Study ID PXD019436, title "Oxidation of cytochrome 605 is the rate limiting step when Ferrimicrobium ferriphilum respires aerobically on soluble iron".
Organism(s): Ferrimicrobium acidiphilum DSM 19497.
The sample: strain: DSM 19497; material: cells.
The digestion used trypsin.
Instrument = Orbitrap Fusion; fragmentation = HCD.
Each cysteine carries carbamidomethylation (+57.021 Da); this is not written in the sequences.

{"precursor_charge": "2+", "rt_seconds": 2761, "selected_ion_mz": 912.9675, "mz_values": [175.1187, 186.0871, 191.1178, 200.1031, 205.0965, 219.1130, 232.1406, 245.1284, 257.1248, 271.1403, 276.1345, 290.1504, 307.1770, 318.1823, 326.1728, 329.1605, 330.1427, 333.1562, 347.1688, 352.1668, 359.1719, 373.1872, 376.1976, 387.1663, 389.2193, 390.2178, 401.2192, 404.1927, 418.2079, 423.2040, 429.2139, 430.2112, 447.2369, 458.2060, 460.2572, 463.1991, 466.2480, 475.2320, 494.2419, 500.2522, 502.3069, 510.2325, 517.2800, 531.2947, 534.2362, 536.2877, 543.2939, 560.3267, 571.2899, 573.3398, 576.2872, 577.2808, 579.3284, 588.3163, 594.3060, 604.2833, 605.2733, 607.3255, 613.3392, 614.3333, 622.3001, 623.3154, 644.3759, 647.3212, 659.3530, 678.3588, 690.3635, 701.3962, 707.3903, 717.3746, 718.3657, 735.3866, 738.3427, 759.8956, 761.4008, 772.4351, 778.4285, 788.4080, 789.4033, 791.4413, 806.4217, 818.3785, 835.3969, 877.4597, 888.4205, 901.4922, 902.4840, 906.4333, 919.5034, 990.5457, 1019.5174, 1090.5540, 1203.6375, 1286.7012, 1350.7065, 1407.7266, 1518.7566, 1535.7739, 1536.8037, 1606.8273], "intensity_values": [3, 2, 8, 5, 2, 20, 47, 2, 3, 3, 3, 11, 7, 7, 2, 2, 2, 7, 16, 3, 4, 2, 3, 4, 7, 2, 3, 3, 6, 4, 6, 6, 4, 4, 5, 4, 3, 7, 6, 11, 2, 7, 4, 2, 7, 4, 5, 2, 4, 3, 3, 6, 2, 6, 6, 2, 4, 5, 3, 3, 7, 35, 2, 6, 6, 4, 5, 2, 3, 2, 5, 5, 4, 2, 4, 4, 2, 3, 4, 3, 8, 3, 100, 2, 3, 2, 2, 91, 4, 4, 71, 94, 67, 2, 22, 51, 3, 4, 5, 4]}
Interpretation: FAAQGFLALAPDLYN(deam)GR
Match probability: 0.99
PTMs: deamidation on N15
Precursor mass error: -0.1 ppm
Intensity explained: 80%
Bonds covered: 15 of 16
Protein match: Carboxymethylenebutenolidase (clcD1, A0A0D8FWP9)
Location: 49-65
Species: Ferrimicrobium acidiphilum
Neutral mass: 1823.920 Da
Order not fixed by the main ion series: F1-A2
Explained peaks: 175.1187 = y1; 232.1406 = y2; 347.1688 = y3; 510.2325 = y4; 623.3154 = y5; 738.3427 = y6; 835.3969 = y7; 906.4333 = y8; 1019.5174 = y9; 1090.5540 = y10; 1203.6375 = y11; 1350.7065 = y12; 1407.7266 = y13; 1535.7739 = y14; 1606.8273 = y15; 219.1130 = b2; 290.1504 = b3; 418.2079 = b4; 475.2320 = b5; 622.3001 = b6; 735.3866 = b7; 806.4217 = b8; 919.5034 = b9; 990.5457 = b10; 330.1427 = y3-NH3; 888.4205 = y8-H2O; 1518.7566 = y14-NH3; 458.2060 = b5-NH3; 604.2833 = b6-H2O; 605.2733 = b6-NH3; 717.3746 = b7-H2O; 788.4080 = b8-H2O; 901.4922 = b9-H2O; 902.4840 = b9-NH3; 191.1178 = a2; 447.2369 = a5; 594.3060 = a6; 707.3903 = a7; 778.4285 = a8; 186.0871 = int QG; 200.1031 = int AQ; 205.0965 = int GF; 257.1248 = int AQG; 271.1403 = int AAQ; 318.1823 = int GFL; 326.1728 = int PDL; 333.1562 = int QGF; 389.2193 = int GFLA; 404.1927 = int AQGF